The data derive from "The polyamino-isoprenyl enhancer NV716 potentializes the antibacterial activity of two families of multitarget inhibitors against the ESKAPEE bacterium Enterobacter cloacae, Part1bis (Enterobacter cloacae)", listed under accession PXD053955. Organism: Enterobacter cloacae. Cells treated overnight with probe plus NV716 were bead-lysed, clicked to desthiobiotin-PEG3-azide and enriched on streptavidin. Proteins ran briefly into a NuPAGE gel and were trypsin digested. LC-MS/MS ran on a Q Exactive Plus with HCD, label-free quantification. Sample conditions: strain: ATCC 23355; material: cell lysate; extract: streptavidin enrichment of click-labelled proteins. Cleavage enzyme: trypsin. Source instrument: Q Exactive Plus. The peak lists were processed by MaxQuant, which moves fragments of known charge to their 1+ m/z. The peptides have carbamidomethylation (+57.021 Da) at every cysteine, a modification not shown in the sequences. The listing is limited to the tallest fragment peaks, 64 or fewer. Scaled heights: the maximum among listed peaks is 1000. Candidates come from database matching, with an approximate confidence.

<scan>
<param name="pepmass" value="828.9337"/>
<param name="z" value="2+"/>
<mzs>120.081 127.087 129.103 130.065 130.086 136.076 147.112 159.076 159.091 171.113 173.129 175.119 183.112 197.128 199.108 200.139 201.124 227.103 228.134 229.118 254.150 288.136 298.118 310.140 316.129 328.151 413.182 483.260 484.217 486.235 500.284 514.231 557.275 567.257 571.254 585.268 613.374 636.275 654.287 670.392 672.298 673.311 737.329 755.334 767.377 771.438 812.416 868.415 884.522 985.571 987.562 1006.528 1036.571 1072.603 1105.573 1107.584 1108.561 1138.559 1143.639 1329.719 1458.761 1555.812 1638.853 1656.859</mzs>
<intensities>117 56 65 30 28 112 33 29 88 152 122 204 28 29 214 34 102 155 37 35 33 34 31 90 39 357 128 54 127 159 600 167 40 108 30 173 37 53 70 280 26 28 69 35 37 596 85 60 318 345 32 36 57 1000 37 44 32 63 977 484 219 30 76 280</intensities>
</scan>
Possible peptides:
  TPEWASTITGIPVER (firm)
Modifications: none | Theoretical neutral mass: 1655.8519 Da | Precursor error: +0.6 ppm | Order not fixed by the main ion series: P12-E14
Peak annotations: 175.119 is y1, 500.284 is y4, 613.374 is y5, 670.392 is y6, 771.438 is y7, 884.522 is y8, 985.571 is y9, 1072.603 is y10, 1143.639 is y11, 1329.719 is y12, 1458.761 is y13, 1555.812 is y14, 199.108 is b2, 328.151 is b3, 514.231 is b4, 585.268 is b5, 672.298 is b6, 483.260 is y4-NH3, 310.140 is b3-H2O, 567.257 is b5-H2O, 654.287 is b6-H2O, 755.334 is b7-H2O, 868.415 is b8-H2O, 171.113 is a2, 486.235 is a4, 557.275 is a5, 1656.859 is precursor, 159.076 is internal AS, 197.128 is internal PV, 201.124 is internal VE-CO, 227.103 is internal PE, 229.118 is internal VE, 288.136 is internal EW-CO, 298.118 is internal EW-H2O, 316.129 is internal EW, 413.182 is internal PEW, 484.217 is internal PEWA, 571.254 is internal PEWAS, 159.091 is Imm-W